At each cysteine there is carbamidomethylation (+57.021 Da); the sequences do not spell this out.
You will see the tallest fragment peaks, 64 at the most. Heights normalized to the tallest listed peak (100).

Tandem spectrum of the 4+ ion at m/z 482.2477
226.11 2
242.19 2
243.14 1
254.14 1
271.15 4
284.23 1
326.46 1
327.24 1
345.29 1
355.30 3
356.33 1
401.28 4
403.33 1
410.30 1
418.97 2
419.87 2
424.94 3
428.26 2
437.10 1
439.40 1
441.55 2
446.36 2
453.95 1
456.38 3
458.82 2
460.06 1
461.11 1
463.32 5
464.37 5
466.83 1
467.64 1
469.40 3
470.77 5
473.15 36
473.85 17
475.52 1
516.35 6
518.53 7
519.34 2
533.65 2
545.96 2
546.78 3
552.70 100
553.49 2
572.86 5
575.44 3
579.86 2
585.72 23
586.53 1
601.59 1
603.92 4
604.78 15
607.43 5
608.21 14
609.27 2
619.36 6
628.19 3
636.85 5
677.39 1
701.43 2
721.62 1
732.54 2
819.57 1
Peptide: NGVGR[Label:13C(6)15N(4)]PEGIVVHDTANDR[Label:13C(6)15N(4)], probability 99%
Chemical formula: C66[13C]12H128N20[15N]8O28
Calculated mass: 1924.9618 Da
Explained intensity: 38%
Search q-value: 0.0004
Measured neutral mass: 1924.962 Da
Order not shown by the fragments: N1-G2, G4-E7, G8-R18
Peak labels: [(271.15, "b3"), (552.70, "y15^3"), (585.72, "y16^3"), (603.92, "y11^2")]

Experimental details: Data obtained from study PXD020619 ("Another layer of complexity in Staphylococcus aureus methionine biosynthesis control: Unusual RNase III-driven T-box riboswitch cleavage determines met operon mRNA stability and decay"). Organism: Staphylococcus aureus subsp. aureus str. Newman. Enzyme: trypsin. MS/MS fragmentation: CID. Fragment m/z values are accurate only to about 0.5.